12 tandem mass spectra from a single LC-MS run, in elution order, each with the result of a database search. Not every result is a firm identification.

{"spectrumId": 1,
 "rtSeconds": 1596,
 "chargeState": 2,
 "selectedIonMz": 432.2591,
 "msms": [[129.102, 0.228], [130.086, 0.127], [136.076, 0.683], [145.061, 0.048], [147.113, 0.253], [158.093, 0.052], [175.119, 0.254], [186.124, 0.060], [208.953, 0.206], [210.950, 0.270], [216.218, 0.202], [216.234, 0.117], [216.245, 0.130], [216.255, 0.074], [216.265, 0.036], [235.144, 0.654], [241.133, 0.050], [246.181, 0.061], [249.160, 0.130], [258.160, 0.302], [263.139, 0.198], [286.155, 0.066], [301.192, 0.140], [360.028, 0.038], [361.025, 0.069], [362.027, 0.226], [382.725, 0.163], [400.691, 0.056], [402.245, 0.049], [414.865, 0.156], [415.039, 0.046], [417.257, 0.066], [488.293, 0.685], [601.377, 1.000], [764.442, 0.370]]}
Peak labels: 136.076 (immonium Y) | 158.093 (y1-NH3) | 175.119 (y1) | 235.144 (a2) | 263.139 (b2) | 301.192 (y5++) | 382.725 (y6++) | 417.257 (y3) | 488.293 (y4) | 601.377 (y5) | 764.442 (y6)
What it could be:
- VYIANKR [high]

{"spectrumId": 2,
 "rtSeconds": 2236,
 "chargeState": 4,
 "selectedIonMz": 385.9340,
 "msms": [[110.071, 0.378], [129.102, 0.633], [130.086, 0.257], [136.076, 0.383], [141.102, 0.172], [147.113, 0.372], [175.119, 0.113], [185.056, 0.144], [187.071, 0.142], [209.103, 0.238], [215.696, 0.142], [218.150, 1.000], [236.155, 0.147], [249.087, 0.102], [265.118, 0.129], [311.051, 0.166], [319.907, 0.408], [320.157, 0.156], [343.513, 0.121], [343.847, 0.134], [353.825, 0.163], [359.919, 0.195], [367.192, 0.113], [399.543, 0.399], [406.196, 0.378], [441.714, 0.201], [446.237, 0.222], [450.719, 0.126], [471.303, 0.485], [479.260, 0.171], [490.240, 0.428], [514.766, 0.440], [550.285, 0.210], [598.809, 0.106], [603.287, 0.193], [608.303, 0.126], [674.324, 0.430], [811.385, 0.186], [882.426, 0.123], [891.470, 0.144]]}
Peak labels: 110.071 (immonium H) | 129.102 (y1-H2O) | 130.086 (y1-NH3) | 147.113 (y1) | 218.150 (y2) | 343.513 (y9+++) | 343.847 (y9+++ 13C) | 367.192 (y10+++) | 399.543 (y11+++) | 446.237 (y8++) | 514.766 (y9++) | 550.285 (y10++) | 598.809 (y11++) | 891.470 (y8)
What it could be:
- NDDPAHASRPFDAK [high]

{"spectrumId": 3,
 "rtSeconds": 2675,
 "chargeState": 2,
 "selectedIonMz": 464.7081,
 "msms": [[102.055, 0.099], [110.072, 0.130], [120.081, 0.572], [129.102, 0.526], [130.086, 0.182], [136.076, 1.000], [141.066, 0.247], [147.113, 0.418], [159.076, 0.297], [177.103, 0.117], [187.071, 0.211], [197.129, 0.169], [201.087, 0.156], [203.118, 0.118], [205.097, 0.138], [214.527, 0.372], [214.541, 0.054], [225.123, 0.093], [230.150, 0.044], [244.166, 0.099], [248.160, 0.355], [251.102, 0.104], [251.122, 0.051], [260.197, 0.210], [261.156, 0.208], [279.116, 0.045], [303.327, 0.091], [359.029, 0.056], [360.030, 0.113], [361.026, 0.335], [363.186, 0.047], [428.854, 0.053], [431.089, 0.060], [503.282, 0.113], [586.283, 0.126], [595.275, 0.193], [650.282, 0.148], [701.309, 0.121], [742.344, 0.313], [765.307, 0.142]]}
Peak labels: 102.055 (immonium E) | 120.081 (immonium F) | 129.102 (y1-H2O) | 130.086 (y1-NH3) | 147.113 (y1) | 159.076 (a2) | 187.071 (b2) | 230.150 (y2-H2O) | 248.160 (y2) | 363.186 (y3) | 595.275 (y5) | 742.344 (y6)
What it could be:
- GEFMTDTK [high]

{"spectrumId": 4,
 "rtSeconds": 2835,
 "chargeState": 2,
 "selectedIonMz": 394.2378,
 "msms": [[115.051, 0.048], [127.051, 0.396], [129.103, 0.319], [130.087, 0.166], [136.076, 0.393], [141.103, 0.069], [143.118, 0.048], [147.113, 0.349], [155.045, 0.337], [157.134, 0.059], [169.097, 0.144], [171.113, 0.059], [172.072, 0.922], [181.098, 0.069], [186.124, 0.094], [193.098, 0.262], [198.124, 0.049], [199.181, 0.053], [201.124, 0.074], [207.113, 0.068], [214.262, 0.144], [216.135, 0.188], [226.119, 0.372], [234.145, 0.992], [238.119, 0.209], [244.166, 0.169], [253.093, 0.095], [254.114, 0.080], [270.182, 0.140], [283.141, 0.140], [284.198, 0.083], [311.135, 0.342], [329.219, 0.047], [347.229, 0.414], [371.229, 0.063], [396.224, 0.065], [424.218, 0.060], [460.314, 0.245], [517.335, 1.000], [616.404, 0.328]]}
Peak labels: 129.103 (y1-H2O) | 130.087 (y1-NH3) | 143.118 (int(GL-CO)) | 147.113 (y1) | 155.045 (b2-NH3) | 171.113 (int(GL)) | 172.072 (b2) | 201.124 (int(IS)) | 216.135 (y2-H2O) | 234.145 (y2) | 254.114 (b3-NH3) | 270.182 (int(VGL)) | 284.198 (int(GLI)) | 311.135 (b4-NH3) | 329.219 (y3-H2O) | 347.229 (y3) | 371.229 (int(GLIS)) | 424.218 (b5-NH3) | 460.314 (y4) | 517.335 (y5) | 616.404 (y6)
What it could be:
- GNVGLISK [very high]

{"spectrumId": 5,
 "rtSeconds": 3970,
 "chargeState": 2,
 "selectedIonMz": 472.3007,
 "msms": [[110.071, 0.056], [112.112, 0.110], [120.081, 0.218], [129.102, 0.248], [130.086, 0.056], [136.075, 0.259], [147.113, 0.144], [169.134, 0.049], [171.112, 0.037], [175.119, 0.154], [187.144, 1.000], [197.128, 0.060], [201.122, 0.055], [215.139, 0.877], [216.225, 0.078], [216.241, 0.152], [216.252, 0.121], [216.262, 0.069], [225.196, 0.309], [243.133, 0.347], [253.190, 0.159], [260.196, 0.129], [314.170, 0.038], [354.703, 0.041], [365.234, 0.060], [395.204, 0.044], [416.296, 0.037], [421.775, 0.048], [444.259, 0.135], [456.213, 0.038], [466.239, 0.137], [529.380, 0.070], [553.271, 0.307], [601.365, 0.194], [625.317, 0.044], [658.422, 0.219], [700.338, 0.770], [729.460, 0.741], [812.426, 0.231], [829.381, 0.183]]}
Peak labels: 129.102 (y1-H2O) | 130.086 (y1-NH3) | 147.113 (y1) | 187.144 (a2) | 197.128 (b2-H2O) | 215.139 (b2) | 243.133 (int(EL)) | 314.170 (int(LAE)) | 365.234 (y6++) | 416.296 (y3) | 421.775 (y7++) | 529.380 (y4) | 658.422 (y5) | 729.460 (y6)
What it could be:
- TLAELIRK [high]

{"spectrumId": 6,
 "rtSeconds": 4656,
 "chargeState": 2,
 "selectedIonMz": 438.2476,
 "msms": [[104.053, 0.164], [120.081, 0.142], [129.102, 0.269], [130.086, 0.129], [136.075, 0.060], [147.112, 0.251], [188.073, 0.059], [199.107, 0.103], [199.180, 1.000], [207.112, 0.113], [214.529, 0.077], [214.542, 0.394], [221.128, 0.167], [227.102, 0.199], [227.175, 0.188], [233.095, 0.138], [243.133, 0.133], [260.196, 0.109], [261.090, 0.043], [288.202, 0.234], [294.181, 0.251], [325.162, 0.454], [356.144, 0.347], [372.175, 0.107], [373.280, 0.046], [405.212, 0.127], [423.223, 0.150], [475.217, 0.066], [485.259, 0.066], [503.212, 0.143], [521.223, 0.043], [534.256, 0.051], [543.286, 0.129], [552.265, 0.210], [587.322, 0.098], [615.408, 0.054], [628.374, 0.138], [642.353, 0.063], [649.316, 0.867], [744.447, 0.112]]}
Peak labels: 120.081 (immonium F) | 129.102 (y1-H2O) | 130.086 (y1-NH3) | 147.112 (y1) | 199.107 (int(PE-CO)) | 199.180 (a2) | 227.102 (int(PE)) | 227.175 (b2) | 294.181 (y2) | 325.162 (y5++) | 356.144 (int(PEE)) | 405.212 (y3-H2O) | 423.223 (y3) | 503.212 (int(PEEF)) | 534.256 (y4-H2O) | 552.265 (y4) | 649.316 (y5)
What it could be:
- LLPEEFK [high]

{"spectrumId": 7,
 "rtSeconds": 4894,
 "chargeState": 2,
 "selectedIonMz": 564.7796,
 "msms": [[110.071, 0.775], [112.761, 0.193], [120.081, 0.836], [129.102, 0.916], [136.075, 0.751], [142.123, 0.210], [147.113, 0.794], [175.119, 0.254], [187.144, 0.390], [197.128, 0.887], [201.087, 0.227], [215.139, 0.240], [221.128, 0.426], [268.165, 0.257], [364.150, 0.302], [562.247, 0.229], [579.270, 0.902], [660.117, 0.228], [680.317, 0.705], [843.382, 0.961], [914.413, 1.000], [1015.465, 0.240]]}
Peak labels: 120.081 (immonium F) | 136.075 (immonium Y) | 175.119 (y1) | 187.144 (a2) | 197.128 (b2-H2O) | 215.139 (b2) | 268.165 (b3-H2O) | 562.247 (y4-NH3) | 579.270 (y4) | 680.317 (y5) | 843.382 (y6) | 914.413 (y7) | 1015.465 (y8)
What it could be:
- LTAYTPC[Carbamidomethyl]FR [very high]

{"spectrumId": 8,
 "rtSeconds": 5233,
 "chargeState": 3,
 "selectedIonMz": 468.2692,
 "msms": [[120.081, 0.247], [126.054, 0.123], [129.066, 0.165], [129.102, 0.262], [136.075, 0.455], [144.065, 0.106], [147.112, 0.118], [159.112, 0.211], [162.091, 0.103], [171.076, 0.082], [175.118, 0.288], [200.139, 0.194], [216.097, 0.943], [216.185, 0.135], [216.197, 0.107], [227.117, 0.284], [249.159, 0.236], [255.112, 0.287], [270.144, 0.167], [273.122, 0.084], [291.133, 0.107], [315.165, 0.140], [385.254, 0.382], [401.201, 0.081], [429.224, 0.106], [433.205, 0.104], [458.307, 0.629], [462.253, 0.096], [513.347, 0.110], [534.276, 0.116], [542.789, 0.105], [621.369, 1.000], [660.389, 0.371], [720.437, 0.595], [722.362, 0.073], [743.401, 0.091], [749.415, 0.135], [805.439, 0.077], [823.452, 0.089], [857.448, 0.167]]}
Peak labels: none
What it could be: unidentified

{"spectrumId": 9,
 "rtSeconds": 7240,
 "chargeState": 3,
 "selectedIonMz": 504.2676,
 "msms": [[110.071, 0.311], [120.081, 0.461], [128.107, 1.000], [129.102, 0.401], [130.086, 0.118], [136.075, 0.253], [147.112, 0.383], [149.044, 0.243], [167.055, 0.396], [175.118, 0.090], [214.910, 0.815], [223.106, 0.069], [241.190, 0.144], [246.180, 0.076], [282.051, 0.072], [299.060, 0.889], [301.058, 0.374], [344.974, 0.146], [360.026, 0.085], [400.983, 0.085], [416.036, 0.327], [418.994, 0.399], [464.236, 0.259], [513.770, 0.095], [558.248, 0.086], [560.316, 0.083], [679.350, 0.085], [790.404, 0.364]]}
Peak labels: none
What it could be: unidentified

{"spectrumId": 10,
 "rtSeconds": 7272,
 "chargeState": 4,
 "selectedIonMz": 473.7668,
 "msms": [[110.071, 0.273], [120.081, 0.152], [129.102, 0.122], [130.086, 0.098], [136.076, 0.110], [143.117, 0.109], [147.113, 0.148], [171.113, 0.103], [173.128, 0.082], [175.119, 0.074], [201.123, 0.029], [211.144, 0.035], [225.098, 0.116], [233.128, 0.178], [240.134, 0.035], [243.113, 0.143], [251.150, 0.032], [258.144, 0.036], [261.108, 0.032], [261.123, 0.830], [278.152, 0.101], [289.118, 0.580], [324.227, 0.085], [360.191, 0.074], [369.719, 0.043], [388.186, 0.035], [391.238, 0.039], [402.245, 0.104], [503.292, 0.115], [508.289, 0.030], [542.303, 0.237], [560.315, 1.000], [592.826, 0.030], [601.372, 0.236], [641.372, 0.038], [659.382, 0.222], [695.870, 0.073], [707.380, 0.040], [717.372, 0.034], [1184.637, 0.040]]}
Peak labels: 110.071 (immonium H) | 129.102 (y1-H2O) | 130.086 (y1-NH3) | 136.076 (immonium Y) | 143.117 (a2) | 147.113 (y1) | 171.113 (b2) | 240.134 (int(GLS-H2O)) | 258.144 (int(GLS)) | 261.123 (y2-NH3) | 278.152 (y2) | 324.227 (int(PIL)) | 369.719 (y6++) | 391.238 (y3) | 592.826 (y10++) | 601.372 (y5) | 695.870 (y12-H2O++) | 1184.637 (y10)
What it could be:
- IGLSIHSPYSVHPILMK [high]

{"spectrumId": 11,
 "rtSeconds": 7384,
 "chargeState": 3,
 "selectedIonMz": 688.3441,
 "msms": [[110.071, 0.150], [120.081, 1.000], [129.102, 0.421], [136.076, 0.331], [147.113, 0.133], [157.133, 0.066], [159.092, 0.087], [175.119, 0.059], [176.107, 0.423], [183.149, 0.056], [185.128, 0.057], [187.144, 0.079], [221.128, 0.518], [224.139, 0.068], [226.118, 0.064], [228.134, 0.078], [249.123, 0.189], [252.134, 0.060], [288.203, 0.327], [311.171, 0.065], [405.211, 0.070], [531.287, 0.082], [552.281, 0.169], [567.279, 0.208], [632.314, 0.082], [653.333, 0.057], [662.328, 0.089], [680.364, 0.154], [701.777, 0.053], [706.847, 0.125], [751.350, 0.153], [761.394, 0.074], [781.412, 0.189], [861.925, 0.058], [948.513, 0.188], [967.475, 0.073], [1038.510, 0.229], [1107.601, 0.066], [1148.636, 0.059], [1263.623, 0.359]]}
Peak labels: 120.081 (immonium F) | 129.102 (y1-H2O) | 147.113 (y1) | 221.128 (a2) | 226.118 (int(PQ)) | 249.123 (b2) | 405.211 (int(FEK)) | 552.281 (int(FEKF)) | 567.279 (y5) | 632.314 (y12++) | 653.333 (b5) | 680.364 (y6) | 781.412 (y7) | 967.475 (y9) | 1038.510 (y10) | 1263.623 (y12)
What it could be:
- FTFEKFPQADATLTTSMK [very high]

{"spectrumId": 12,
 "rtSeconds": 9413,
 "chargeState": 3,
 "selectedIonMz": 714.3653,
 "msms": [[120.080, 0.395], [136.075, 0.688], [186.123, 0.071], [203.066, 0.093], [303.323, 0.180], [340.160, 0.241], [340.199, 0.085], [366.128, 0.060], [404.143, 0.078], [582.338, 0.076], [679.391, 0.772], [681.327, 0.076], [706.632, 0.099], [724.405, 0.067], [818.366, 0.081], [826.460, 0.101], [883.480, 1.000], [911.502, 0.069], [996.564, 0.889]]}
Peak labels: none
What it could be: unknown

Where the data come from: Sample species: Nautilia sp. PV-1. Experimental condition: strain: PV-1; material: cells; genome: NZ_CP026530. Proteins were cut into peptides with trypsin. Data acquired on Q Exactive HF.